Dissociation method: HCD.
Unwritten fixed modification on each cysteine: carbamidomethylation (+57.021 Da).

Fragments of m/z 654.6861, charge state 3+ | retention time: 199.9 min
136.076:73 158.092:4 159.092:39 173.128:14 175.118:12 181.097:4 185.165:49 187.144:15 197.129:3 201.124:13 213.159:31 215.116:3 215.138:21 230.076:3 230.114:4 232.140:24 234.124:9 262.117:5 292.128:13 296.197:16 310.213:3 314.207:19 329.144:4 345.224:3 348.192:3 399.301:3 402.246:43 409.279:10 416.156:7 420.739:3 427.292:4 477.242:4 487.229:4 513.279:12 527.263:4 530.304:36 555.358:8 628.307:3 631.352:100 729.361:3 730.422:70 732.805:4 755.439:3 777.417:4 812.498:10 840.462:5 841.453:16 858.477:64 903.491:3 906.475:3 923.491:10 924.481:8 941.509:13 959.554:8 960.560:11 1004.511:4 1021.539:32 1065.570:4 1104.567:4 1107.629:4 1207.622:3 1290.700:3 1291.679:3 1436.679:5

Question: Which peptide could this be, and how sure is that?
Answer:
1. VLTLVDNWYQVTQGIGR (99%)

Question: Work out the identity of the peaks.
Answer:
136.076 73 imm. Y
158.092 4 y1-NH3
159.092 39 imm. W
173.128 14 VT-CO internal
175.118 12 y1
181.097 4 ?
185.165 49 a2
187.144 15 LT-CO internal
197.129 3 LT-H2O internal
201.124 13 VT internal
213.159 31 b2
215.116 3 y2-NH3
215.138 21 LT internal
230.076 3 DN internal
230.114 4 TQ internal
232.140 24 y2
234.124 9 ?
262.117 5 ?
292.128 13 YQ internal
296.197 16 b3-H2O
310.213 3 ?
314.207 19 b3
329.144 4 VDN internal
345.224 3 y3
348.192 3 ?
399.301 3 ?
402.246 43 y4
409.279 10 b4-H2O
416.156 7 DNW internal
420.739 3 y8-H2O²⁺
427.292 4 b4
477.242 4 ?
487.229 4 ?
513.279 12 y5-NH3
527.263 4 ?
530.304 36 y5
555.358 8 ?
628.307 3 ?
631.352 100 y6
729.361 3 ?
730.422 70 y7
732.805 4 ?
755.439 3 ?
777.417 4 ?
812.498 10 ?
840.462 5 y8-H2O
841.453 16 y8-NH3
858.477 64 y8
903.491 3 ?
906.475 3 ?
923.491 10 b8-H2O
924.481 8 b8-NH3
941.509 13 b8
959.554 8 ?
960.560 11 ?
1004.511 4 y9-NH3
1021.539 32 y9
1065.570 4 ?
1104.567 4 b9
1107.629 4 ?
1207.622 3 y10
1290.700 3 ?
1291.679 3 ?
1436.679 5 y12